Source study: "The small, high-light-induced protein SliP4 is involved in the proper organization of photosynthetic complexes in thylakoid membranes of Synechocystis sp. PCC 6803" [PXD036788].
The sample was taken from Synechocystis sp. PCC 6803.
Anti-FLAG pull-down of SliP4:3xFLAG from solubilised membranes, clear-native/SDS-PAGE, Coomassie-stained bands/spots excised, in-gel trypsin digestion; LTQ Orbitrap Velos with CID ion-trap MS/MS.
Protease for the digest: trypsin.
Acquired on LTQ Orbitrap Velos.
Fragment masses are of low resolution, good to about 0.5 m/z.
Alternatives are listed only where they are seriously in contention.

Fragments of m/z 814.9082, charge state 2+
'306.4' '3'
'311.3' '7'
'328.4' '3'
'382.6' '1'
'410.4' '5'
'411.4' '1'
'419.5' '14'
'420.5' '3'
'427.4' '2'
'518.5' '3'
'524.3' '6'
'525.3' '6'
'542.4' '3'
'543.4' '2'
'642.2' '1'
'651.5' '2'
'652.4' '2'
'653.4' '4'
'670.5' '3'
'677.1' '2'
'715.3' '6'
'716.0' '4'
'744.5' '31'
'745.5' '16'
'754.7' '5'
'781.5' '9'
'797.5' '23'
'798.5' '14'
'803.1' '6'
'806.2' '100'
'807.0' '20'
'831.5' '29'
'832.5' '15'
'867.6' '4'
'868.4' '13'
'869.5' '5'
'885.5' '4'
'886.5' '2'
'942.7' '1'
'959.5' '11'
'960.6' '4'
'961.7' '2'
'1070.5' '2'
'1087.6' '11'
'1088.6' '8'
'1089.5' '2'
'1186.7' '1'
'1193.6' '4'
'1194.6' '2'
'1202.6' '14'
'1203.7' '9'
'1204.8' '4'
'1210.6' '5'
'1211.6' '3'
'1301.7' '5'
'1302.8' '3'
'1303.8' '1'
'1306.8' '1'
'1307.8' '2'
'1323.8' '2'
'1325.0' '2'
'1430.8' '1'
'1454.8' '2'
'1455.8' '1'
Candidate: QAQVDQQSPEVLMR
Assignment confidence: near certain, 99%
Precursor error: +1.9 ppm
Source protein: Slr1276 protein (slr1276, P74188)
Neutral mass: 1627.802 Da
Ions assigned:
'306.4' '3' <n/a>
'311.3' '7' <b(3)-NH3>
'328.4' '3' <n/a>
'382.6' '1' <n/a>
'410.4' '5' <n/a>
'411.4' '1' <n/a>
'419.5' '14' <y(3)>
'420.5' '3' <y(3) iso1>
'427.4' '2' <n/a>
'518.5' '3' <y(4)>
'524.3' '6' <b(5)-H2O>
'525.3' '6' <n/a>
'542.4' '3' <b(5)>
'543.4' '2' <n/a>
'642.2' '1' <n/a>
'651.5' '2' <y(11)(2+)>
'652.4' '2' <b(6)-H2O>
'653.4' '4' <b(6)-NH3>
'670.5' '3' <b(6)>
'677.1' '2' <n/a>
'715.3' '6' <n/a>
'716.0' '4' <n/a>
'744.5' '31' <y(6)>
'745.5' '16' <y(6) iso1>
'754.7' '5' <n/a>
'781.5' '9' <b(7)-NH3>
'797.5' '23' <n/a>
'798.5' '14' <b(7)>
'803.1' '6' <n/a>
'806.2' '100' <parent-H2O(2+)>
'807.0' '20' <n/a>
'831.5' '29' <y(7)>
'832.5' '15' <y(7) iso1>
'867.6' '4' <b(8)-H2O>
'868.4' '13' <b(8)-NH3>
'869.5' '5' <b(8)-NH3 iso1>
'885.5' '4' <b(8)>
'886.5' '2' <b(8) iso1>
'942.7' '1' <n/a>
'959.5' '11' <y(8)>
'960.6' '4' <y(8) iso1>
'961.7' '2' <n/a>
'1070.5' '2' <n/a>
'1087.6' '11' <y(9)>
'1088.6' '8' <y(9) iso1>
'1089.5' '2' <n/a>
'1186.7' '1' <n/a>
'1193.6' '4' <b(11)-NH3>
'1194.6' '2' <b(11)-NH3 iso1>
'1202.6' '14' <y(10)>
'1203.7' '9' <y(10) iso1>
'1204.8' '4' <n/a>
'1210.6' '5' <b(11)>
'1211.6' '3' <b(11) iso1>
'1301.7' '5' <y(11)>
'1302.8' '3' <y(11) iso1>
'1303.8' '1' <n/a>
'1306.8' '1' <n/a>
'1307.8' '2' <n/a>
'1323.8' '2' <n/a>
'1325.0' '2' <n/a>
'1430.8' '1' <n/a>
'1454.8' '2' <b(13)>
'1455.8' '1' <b(13) iso1>